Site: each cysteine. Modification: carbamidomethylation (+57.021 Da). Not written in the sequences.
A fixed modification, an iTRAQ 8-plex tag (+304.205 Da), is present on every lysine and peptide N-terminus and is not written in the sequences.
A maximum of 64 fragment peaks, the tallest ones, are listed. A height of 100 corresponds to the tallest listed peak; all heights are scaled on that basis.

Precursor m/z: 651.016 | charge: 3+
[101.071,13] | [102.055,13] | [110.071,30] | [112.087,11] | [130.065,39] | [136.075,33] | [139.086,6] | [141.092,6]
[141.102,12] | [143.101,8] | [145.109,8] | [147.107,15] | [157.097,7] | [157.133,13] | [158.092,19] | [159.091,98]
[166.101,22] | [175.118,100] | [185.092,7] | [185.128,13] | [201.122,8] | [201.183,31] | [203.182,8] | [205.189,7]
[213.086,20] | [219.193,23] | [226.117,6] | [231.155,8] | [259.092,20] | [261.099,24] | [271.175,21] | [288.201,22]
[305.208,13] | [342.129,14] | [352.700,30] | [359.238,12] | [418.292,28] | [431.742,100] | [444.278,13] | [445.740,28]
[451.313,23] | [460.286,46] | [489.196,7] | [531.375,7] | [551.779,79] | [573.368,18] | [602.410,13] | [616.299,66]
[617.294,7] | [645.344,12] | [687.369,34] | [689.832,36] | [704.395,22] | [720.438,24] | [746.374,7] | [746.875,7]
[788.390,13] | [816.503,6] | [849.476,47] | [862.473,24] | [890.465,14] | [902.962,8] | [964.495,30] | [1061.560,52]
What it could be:
* RENWPDEFITALR (confident)
Chemical formula: C81[13C]7H135N24[15N]O25; Calculated mass: 1950.0266 Da; Share of listed intensity explained: 65%; Bond coverage: 11 of 12; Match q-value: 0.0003; Stretches of unproven order: E2-N3
Matched peaks:
[101.071,13] <?> | [102.055,13] <immonium E> | [110.071,30] <?> | [112.087,11] <immonium R-NH3> | [130.065,39] <?> | [136.075,33] <?> | [139.086,6] <?> | [141.092,6] <?>
[141.102,12] <?> | [143.101,8] <?> | [145.109,8] <?> | [147.107,15] <?> | [157.097,7] <?> | [157.133,13] <internal AL-CO> | [158.092,19] <y1-NH3> | [159.091,98] <immonium W>
[166.101,22] <?> | [175.118,100] <y1> | [185.092,7] <internal PD-CO> | [185.128,13] <internal AL> | [201.122,8] <?> | [201.183,31] <?> | [203.182,8] <?> | [205.189,7] <?>
[213.086,20] <internal PD> | [219.193,23] <?> | [226.117,6] <?> | [231.155,8] <b1^2> | [259.092,20] <?> | [261.099,24] <?> | [271.175,21] <y2-NH3> | [288.201,22] <y2>
[305.208,13] <whole tag> | [342.129,14] <internal PDE> | [352.700,30] <b3^2> | [359.238,12] <y3> | [418.292,28] <?> | [431.742,100] <?> | [444.278,13] <?> | [445.740,28] <b4^2>
[451.313,23] <?> | [460.286,46] <y4> | [489.196,7] <internal PDEF> | [531.375,7] <?> | [551.779,79] <b6^2> | [573.368,18] <y5> | [602.410,13] <?> | [616.299,66] <b7^2>
[617.294,7] <?> | [645.344,12] <prec-NH3^3> | [687.369,34] <b3-NH3> | [689.832,36] <b8^2> | [704.395,22] <b3> | [720.438,24] <y6> | [746.374,7] <b9^2> | [746.875,7] <b9^2 M+1>
[788.390,13] <b10-NH3^2> | [816.503,6] <?> | [849.476,47] <y7> | [862.473,24] <a4> | [890.465,14] <b4> | [902.962,8] <?> | [964.495,30] <y8> | [1061.560,52] <y9>

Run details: The protein sample was treated with trypsin for digestion. Note that the instrument was Q Exactive.